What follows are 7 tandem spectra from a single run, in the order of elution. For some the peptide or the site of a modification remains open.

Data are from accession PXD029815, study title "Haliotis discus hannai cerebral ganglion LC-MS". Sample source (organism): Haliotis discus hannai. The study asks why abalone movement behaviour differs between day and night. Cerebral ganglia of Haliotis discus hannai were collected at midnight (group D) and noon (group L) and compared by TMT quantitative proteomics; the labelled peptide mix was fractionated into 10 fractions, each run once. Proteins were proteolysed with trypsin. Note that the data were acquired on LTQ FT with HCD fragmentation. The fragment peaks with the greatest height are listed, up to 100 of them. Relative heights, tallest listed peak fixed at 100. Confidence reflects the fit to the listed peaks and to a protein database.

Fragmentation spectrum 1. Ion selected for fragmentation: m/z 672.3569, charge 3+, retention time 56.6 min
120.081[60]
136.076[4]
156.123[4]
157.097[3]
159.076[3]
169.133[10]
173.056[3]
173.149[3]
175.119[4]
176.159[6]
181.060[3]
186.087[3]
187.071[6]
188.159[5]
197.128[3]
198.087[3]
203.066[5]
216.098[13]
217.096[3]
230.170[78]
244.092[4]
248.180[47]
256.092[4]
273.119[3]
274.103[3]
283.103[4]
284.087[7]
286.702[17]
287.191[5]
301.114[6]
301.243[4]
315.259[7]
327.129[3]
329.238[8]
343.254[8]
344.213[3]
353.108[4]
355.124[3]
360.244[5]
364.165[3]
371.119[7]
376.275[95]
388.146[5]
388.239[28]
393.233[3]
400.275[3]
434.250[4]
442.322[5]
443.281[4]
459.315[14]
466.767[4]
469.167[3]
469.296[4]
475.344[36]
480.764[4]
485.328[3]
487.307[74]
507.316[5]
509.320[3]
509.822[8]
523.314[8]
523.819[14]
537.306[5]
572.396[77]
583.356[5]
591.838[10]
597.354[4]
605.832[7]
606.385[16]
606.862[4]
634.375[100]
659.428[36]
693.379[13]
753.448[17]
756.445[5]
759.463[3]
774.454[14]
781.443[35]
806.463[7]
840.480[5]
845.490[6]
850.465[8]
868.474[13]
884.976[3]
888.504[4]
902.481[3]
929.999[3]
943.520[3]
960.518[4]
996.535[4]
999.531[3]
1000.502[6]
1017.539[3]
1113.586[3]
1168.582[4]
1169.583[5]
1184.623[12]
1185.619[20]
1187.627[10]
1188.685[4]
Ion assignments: y1 at 376.275, y2 at 475.344, y3 at 572.396, y3(2+) at 286.702, y4 at 659.428, y5 at 774.454, y6 at 845.490, y7 at 960.518, y7(2+) at 480.764, y8 at 1017.539, b1 at 287.191, b2 at 388.239, b3 at 487.307, b4 at 634.375, b5 at 781.443, b6 at 868.474, b7 at 996.535, b9 at 1168.582, y5-H2O at 756.445, y8-H2O at 999.531, b3-H2O at 469.296, b6-H2O at 850.465, a2 at 360.244, a3 at 459.315, a5 at 753.448, a6 at 840.480, internal-DA-CO at 159.076, internal-PV-CO at 169.133, internal-GD at 173.056, internal-QG at 186.087, internal-DA at 187.071, internal-PV at 197.128, internal-SQ-H2O at 198.087, internal-DS at 203.066, internal-SQ at 216.098, internal-GDA at 244.092, internal-ADS-H2O at 256.092, internal-SQG at 273.119, internal-ADS at 274.103, internal-QGD at 301.114, internal-SQGD at 388.146, Imm-F at 120.081, intact tag at 230.170, b9 iso1 at 1169.583
Sequence: [+229.1629]-GTVFFSQGDADSPVK[+229.1629] at M+2 - 0.70; alternatively [+229.1629]-GTVFFSQ[+0.9840]GDADSPVK[+229.1629] at M+1 - 0.15

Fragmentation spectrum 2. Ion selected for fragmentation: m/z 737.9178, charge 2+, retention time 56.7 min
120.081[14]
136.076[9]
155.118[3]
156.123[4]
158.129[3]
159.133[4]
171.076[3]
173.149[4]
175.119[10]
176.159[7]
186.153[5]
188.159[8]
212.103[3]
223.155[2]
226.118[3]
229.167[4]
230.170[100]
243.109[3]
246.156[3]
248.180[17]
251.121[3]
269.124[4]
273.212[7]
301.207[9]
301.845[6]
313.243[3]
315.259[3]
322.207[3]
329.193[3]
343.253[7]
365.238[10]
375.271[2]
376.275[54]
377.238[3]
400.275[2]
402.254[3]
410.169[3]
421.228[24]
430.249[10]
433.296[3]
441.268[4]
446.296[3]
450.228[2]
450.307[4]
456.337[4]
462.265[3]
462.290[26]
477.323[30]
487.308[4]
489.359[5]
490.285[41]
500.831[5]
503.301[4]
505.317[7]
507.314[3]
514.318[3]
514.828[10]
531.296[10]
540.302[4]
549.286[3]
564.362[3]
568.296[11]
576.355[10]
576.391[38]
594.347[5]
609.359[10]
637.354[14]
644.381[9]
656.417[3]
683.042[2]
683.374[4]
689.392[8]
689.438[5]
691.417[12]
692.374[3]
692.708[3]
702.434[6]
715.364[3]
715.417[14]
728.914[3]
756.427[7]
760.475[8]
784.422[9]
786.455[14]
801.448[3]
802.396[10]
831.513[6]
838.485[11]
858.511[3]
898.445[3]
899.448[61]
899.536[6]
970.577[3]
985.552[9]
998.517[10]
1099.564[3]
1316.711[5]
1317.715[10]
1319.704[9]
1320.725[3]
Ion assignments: y1 at 376.275, y2 at 477.323, y3 at 576.391, y4 at 691.417, y5 at 838.485, y6 at 985.552, b2 at 490.285, b3 at 637.354, b4 at 784.422, b5 at 899.448, b6 at 998.517, b7 at 1099.564, a2 at 462.290, a3 at 609.359, a4 at 756.427, parent-H2O(2+) at 728.914, internal-FFD at 410.169, Imm-F at 120.081, Imm-Y at 136.076, intact tag at 230.170
Sequence: [+229.1629]-PYFFDVTK[+229.1629] - 0.99

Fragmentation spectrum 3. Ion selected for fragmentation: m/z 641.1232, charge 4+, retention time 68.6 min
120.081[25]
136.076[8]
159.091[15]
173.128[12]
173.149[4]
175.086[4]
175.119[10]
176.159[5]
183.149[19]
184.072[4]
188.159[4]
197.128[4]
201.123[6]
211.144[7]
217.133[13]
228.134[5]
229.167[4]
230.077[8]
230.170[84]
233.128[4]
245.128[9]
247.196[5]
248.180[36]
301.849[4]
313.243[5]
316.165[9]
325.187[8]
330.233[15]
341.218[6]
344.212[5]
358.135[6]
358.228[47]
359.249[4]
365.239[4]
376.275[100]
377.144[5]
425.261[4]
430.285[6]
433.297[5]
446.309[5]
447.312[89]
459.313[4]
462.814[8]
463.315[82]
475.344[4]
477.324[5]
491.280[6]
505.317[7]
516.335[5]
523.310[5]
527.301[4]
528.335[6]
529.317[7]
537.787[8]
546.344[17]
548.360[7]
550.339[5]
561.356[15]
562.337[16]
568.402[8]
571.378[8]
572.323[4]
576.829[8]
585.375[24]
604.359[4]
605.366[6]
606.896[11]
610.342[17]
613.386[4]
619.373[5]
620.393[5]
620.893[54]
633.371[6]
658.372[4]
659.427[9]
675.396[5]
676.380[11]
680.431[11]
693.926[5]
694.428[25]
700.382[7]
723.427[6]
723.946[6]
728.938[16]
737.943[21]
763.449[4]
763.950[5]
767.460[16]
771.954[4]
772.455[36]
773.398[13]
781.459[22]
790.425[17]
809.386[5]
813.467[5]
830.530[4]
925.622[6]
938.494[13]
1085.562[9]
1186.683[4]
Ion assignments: y1 at 376.275, y2 at 447.312, y3 at 562.337, y4 at 676.380, y5 at 790.425, b1 at 358.228, b4 at 925.622, b4(2+) at 463.315, b6(2+) at 585.375, b7(2+) at 620.893, b8(2+) at 694.428, b9(2+) at 737.943, b10(2+) at 781.459, y1-NH3 at 359.249, y2-NH3 at 430.285, y4-H2O at 658.372, y5-NH3 at 773.398, b9-H2O(2+) at 728.938, b10-H2O(2+) at 772.455, a1 at 330.233, internal-PL-CO at 183.149, internal-PL at 211.144, internal-PF-CO at 217.133, internal-LN at 228.134, internal-NN[+0.9840] at 230.077, internal-PF at 245.128, internal-PFA at 316.165, internal-PLN at 325.187, internal-PLK[+229.1629] at 568.402, Imm-F at 120.081, intact tag at 230.170
Sequence: [+229.1629]-QPLK[+229.1629]PFAFSSPLNNN[+0.9840]AK[+229.1629] - 0.45; alternatively [+229.1629]-QPLK[+229.1629]PFAFSSPLN[+0.9840]NNAK[+229.1629] - 0.40; alternatively [+229.1629]-QPLK[+229.1629]PFAFSSPLNN[+0.9840]NAK[+229.1629] - 0.15

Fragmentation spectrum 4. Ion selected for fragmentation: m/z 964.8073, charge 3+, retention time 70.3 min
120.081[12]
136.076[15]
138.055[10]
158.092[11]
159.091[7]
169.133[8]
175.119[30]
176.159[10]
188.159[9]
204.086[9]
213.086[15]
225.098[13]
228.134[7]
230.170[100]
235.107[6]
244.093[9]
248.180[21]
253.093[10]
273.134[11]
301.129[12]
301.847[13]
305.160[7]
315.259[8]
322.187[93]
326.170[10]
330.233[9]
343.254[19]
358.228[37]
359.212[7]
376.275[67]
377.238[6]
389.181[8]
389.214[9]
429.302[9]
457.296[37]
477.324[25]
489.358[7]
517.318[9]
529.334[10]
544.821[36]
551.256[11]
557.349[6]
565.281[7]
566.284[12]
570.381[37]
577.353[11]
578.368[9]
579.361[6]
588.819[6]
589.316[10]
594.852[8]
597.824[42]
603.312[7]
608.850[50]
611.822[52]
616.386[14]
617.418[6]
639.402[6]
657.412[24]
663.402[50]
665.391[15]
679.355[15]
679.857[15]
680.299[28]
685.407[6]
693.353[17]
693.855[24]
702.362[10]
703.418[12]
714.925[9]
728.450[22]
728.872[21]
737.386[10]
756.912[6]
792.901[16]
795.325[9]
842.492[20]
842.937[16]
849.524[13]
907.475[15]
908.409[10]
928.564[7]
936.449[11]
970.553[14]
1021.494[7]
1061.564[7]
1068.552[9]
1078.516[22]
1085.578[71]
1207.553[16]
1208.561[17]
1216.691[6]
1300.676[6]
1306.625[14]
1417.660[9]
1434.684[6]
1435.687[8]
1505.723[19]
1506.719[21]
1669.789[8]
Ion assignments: y1 at 175.119, y2 at 322.187, y4 at 551.256, y5 at 680.299, y6 at 795.325, y7 at 908.409, y8 at 1021.494, y9 at 1078.516, y10 at 1207.553, y11 at 1306.625, y12 at 1434.684, y13 at 1505.723, b1 at 358.228, b2 at 457.296, b3 at 570.381, b4 at 657.412, b5 at 728.450, b6 at 842.492, b7 at 970.553, b8 at 1085.578, b9(2+) at 611.822, b10(2+) at 693.353, b11(2+) at 728.872, b12(2+) at 792.901, y1-NH3 at 158.092, y2-NH3 at 305.160, y12-NH3 at 1417.660, y21-H2O(2+) at 1208.561, b4-H2O at 639.402, b8-NH3 at 1068.552, b9-NH3(2+) at 603.312, a1 at 330.233, a2 at 429.302, internal-DH-CO at 225.098, internal-QV at 228.134, internal-YA at 235.107, internal-QD at 244.093, internal-DH at 253.093, internal-HY-CO at 273.134, internal-HY at 301.129, Imm-F at 120.081, Imm-Y at 136.076, intact tag at 230.170, b10(2+) iso1 at 693.855, y12 iso1 at 1435.687, y13 iso1 at 1506.719
Sequence: [+229.1629]-QVLSANQDHYAQVEGLLDENDFR at M+2 - 0.85

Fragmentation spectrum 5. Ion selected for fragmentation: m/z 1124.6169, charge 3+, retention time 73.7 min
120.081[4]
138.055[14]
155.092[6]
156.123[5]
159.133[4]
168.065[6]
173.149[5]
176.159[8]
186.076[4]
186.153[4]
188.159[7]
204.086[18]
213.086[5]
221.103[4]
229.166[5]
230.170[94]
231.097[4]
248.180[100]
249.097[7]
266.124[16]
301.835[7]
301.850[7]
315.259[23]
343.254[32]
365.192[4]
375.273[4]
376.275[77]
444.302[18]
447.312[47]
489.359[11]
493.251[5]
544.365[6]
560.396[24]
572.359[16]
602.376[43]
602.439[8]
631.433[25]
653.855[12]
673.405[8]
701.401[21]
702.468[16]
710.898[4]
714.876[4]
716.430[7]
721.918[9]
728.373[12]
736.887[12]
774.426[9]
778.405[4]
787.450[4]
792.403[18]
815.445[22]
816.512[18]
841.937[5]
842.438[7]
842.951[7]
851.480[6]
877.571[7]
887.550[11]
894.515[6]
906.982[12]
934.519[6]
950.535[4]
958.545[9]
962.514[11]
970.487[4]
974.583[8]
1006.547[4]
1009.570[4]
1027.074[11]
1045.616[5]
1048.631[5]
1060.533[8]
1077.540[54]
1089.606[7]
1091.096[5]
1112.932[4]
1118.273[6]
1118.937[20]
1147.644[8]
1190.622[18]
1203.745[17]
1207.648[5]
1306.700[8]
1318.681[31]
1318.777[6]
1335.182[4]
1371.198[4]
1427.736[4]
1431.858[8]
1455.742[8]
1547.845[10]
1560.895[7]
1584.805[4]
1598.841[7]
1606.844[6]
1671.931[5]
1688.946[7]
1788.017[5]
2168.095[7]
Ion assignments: y1 at 376.275, y2 at 447.312, y3 at 560.396, y4 at 631.433, y5 at 702.468, y6 at 816.512, y7 at 887.550, y8 at 974.583, y9 at 1089.606, b12(2+) at 841.937, Imm-F at 120.081, intact tag at 230.170, b12(2+) iso1 at 842.438
Sequence: [+229.1629]-ARLTQENFDLQHQVQELDSANAALAK[+229.1629] at M+3 - 0.35; alternatively [+229.1629]-ARLTQEN[+0.9840]FDLQHQVQELDSANAALAK[+229.1629] at M+2 - 0.30; alternatively [+229.1629]-ARLTQ[+0.9840]ENFDLQHQVQELDSANAALAK[+229.1629] at M+2 - 0.15

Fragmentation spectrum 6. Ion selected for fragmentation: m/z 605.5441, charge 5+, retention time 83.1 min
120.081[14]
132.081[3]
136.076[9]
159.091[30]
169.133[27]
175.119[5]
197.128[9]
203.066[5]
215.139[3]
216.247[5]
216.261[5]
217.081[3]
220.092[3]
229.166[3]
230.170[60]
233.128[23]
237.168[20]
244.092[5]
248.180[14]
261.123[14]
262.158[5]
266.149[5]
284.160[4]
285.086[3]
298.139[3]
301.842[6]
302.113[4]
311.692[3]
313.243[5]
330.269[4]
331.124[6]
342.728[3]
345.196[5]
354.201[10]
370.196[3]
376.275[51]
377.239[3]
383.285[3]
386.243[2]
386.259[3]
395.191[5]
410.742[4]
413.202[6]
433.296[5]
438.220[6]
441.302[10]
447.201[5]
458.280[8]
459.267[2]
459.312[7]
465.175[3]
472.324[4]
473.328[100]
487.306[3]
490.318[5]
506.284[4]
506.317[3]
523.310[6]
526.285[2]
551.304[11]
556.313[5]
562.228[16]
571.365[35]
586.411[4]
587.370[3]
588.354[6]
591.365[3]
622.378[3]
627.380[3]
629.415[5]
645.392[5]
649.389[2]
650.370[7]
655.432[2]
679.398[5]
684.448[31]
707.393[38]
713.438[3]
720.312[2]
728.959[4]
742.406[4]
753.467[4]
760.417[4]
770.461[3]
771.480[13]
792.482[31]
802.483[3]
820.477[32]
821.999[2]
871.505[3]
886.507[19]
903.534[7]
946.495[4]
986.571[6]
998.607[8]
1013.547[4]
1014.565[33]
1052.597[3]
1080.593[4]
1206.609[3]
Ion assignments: y1 at 376.275, y2 at 473.328, y2(2+) at 237.168, y3 at 586.411, y5 at 802.483, y7 at 998.607, y9(2+) at 728.959, y10(2+) at 821.999, b4 at 438.220, b5 at 551.304, b6 at 650.370, b7 at 707.393, b7(2+) at 354.201, b8 at 820.477, b8(2+) at 410.742, b9(2+) at 459.267, b10 at 1080.593, b15(2+) at 1013.547, b7-H2O(2+) at 345.196, a5 at 523.310, a6 at 622.378, a7 at 679.398, a8 at 792.482, a10 at 1052.597, internal-PVS-H2O at 266.149, internal-PVS at 284.160, internal-PVSE at 413.202, internal-PYW at 447.201, internal-YWD at 465.175, internal-PVSEL at 526.285, internal-PYWD at 562.228, internal-WTK[+229.1629]-H2O at 627.380, internal-WTK[+229.1629] at 645.392, internal-TK[+229.1629]PV at 655.432, internal-DWTK[+229.1629] at 760.417, Imm-Y at 136.076, Imm-W at 159.091, intact tag at 230.170
Sequence: RHGSLVGIPYWDWTK[+229.1629]PVSELPK[+229.1629] - 0.99

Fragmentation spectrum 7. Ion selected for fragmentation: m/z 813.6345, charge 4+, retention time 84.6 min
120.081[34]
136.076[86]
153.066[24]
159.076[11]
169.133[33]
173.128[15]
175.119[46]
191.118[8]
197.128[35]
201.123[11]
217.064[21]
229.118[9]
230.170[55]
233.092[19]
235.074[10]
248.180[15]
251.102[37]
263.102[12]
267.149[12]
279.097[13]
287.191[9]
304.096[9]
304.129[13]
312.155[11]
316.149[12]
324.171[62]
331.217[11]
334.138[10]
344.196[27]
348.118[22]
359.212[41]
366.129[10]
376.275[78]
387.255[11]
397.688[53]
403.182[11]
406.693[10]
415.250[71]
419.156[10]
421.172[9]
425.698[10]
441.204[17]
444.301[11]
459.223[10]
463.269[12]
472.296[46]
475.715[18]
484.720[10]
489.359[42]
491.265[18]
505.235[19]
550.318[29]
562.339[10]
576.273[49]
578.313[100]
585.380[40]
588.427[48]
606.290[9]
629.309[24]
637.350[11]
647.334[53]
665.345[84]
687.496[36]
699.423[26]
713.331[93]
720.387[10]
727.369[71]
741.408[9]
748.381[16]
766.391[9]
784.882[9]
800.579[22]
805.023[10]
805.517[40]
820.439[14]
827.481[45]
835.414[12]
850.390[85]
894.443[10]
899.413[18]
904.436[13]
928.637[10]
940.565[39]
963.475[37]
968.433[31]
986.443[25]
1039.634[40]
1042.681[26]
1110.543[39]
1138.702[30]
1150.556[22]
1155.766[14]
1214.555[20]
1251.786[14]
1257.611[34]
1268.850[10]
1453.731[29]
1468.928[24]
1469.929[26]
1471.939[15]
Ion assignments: y1 at 175.119, y4 at 505.235, y5 at 576.273, y6 at 713.331, y7 at 850.390, y7(2+) at 425.698, y8 at 963.475, y9 at 1110.543, y10 at 1257.611, y10(2+) at 629.309, y12 at 1453.731, y12(2+) at 727.369, y13(2+) at 784.882, b1 at 287.191, b2 at 415.250, b3 at 578.313, b4 at 665.345, b4-H2O at 647.334, a2 at 387.255, a3 at 550.318, a4 at 637.350, internal-DPV at 312.155, internal-AFD at 334.138, internal-PVF at 344.196, internal-SAFD at 421.172, internal-FDPV at 459.223, internal-PVFF at 491.265, internal-PVFFLH at 741.408, Imm-F at 120.081, Imm-Y at 136.076, intact tag at 230.170
Sequence: [+229.1629]-GQYSMSSLEYSAFDPVFFLHHANTDR at M+3 - 0.90